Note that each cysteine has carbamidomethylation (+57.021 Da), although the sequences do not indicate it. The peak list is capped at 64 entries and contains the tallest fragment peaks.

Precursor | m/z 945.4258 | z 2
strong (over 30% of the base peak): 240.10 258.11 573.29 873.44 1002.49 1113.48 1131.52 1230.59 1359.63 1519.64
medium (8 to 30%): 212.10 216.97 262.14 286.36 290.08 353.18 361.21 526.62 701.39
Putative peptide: EQICEVEEGDKPDVDK - 99%
PTMs: only the fixed ones
Calculated monoisotopic mass: 1888.8360 Da
Backbone bonds with an ion: 10 of 15
Source protein: Retinaldehyde dehydrogenase 3 (ALDH1A3, P47895)
Location: 58-73
Taxon: Homo sapiens
Fragment matches: 262.14 (y2) | 361.21 (y3) | 573.29 (y5) | 701.39 (y6) | 873.44 (y8) | 1131.52 (y10) | 1230.59 (y11) | 1359.63 (y12) | 1519.64 (y13) | 258.11 (b2) | 240.10 (b2-H2O) | 353.18 (b3-H2O) | 290.08 (int. CE)

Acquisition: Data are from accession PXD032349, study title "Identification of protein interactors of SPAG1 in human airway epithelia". The sample was obtained from Homo sapiens. The enzyme used for digestion was trypsin. Instrument and fragmentation method: Q Exactive HF, HCD.